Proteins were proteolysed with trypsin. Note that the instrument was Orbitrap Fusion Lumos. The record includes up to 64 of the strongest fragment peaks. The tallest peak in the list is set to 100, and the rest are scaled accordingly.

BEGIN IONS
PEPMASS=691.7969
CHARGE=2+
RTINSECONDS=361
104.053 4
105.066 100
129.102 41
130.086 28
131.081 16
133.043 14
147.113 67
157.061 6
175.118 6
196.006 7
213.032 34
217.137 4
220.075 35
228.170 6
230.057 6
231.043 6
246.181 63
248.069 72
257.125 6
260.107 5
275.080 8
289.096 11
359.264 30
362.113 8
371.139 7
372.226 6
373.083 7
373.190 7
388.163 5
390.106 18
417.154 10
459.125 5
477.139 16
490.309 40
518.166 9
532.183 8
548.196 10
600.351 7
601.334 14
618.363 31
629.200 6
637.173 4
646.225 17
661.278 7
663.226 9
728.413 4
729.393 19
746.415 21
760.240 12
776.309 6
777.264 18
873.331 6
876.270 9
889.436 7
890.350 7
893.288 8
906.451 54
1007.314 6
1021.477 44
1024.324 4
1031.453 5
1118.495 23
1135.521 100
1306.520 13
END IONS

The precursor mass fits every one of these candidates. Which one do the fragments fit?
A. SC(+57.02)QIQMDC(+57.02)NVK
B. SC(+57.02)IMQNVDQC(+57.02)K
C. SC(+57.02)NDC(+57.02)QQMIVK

SC(+57.02)NDC(+57.02)QQMIVK (C). Matched b and y ions per candidate: 4 for A, 3 for B and 15 for C.

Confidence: high, 99%
Explained peaks: Imm-M (104.053); y1-H2O (129.102); y1-NH3 (130.086); Imm-C(cam) (133.043); y1 (147.113); a2 (220.075); y2-H2O (228.170); b2-H2O (230.057); y2 (246.181); b2 (248.069); QQ internal (257.125); QM internal (260.107); C(+57.02)N internal (275.080); C(+57.02)Q internal (289.096); y3 (359.264); b3 (362.113); QMI internal (373.190); QQM internal (388.163); C(+57.02)ND internal (390.106); C(+57.02)QQ internal (417.154); b4-H2O (459.125); b4 (477.139); y4 (490.309); NDC(+57.02)Q internal (518.166); DC(+57.02)QQ internal (532.183); C(+57.02)QQM internal (548.196); y5-NH3 (601.334); y5 (618.363); b5 (637.173); y6-NH3 (729.393); y6 (746.415); b7 (893.288); y7 (906.451); y8 (1021.477); b8 (1024.324); y9-NH3 (1118.495); y9 (1135.521)